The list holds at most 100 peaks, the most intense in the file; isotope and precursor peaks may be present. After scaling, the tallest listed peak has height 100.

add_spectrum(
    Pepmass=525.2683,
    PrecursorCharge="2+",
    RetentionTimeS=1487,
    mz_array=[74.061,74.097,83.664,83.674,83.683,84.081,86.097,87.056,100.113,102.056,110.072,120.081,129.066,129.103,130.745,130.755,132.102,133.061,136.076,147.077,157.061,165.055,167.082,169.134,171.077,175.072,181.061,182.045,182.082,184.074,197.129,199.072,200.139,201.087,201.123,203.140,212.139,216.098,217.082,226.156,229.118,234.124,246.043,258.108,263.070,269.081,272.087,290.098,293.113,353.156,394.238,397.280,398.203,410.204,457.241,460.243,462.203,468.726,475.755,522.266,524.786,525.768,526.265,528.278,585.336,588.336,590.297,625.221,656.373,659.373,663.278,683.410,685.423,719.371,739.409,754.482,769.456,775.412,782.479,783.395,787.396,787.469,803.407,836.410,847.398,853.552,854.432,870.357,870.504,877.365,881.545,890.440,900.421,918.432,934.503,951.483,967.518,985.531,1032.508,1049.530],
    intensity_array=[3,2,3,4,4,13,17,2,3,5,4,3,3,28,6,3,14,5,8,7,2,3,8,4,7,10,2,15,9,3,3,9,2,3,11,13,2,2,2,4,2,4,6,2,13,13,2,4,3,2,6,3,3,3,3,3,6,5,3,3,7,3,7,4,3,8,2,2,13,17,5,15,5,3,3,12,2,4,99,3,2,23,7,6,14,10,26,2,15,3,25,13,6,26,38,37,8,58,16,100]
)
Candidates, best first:
* DM(ox)KAKQEAL (near certain, 99%)
Mods: oxidation on M2
Elemental formula: C43H76N12O16S
Theoretical neutral mass: 1048.5223 Da
Mass error: -0.2 ppm
Bonds covered: 7 of 8
Protein's organism: Homo sapiens
Neutral mass: 1048.522 Da
Order not fixed by the main ion series: Q6-E7
Fragment assignments:
mz,ion
132.10,y1
203.14,y2
460.24,y4
588.34,y5
659.37,y6
787.47,y7
394.24,y7^2+
934.50,y8
263.07,b2
462.20,b4
590.30,b5
847.40,b7
918.43,b8
769.46,y7-18
870.50,y8-64
199.07,b2-64
398.20,b4-64
854.43,b8-64
900.42,b8-18
890.44,a8
1049.53,p
457.24,int AKQE
84.08,immonium K-17
86.10,immonium L/I
102.06,immonium E
Another precursor seems to contribute: SSDVSHQEY/2 at m/z 526.22, with b2 175.07, y1 182.08, b3 290.10, y5 663.28, b8 870.36, y7 877.37

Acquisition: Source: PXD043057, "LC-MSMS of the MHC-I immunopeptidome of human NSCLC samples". Derived from Homo sapiens. Sample conditions: material: lung tumor tissue; clinical group: non-small cell lung carcinoma; extract: MHC class I immunoprecipitation (W6/32), eluted peptides. No protease step here; the peptides were measured undigested. Spectrometer: orbitrap.